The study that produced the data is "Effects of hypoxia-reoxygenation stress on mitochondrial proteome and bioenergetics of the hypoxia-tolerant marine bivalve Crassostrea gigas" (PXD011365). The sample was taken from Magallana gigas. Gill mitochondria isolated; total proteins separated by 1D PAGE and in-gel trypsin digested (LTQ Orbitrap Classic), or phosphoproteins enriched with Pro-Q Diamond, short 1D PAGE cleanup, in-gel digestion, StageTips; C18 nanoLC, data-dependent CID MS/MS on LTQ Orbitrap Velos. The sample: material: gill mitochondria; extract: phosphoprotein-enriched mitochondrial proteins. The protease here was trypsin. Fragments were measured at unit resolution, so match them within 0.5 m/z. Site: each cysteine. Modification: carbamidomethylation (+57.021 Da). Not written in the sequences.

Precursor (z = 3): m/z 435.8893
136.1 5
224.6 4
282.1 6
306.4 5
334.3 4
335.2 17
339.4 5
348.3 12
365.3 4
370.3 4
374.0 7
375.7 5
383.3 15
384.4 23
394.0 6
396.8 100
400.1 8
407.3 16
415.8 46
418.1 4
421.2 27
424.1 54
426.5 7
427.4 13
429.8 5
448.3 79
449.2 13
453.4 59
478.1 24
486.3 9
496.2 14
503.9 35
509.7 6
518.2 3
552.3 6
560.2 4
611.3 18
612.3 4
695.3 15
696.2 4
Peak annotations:
396.8	y7++
453.4	y8++
503.9	y9++
611.3	b6-H2O
407.3	b8-H2O++
383.3	b4-H2O
496.2	b5-H2O
486.3	a5
339.4	y6++
612.3	b6-H2O 13C
Sequences that fit:
- EGLTIDDSEKAK: 99%
Calculated mass: 1304.6460 Da; Error: +0.1 ppm; Bonds covered: 4 of 11; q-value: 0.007; Order not shown by the fragments: E1-L3, D7-K12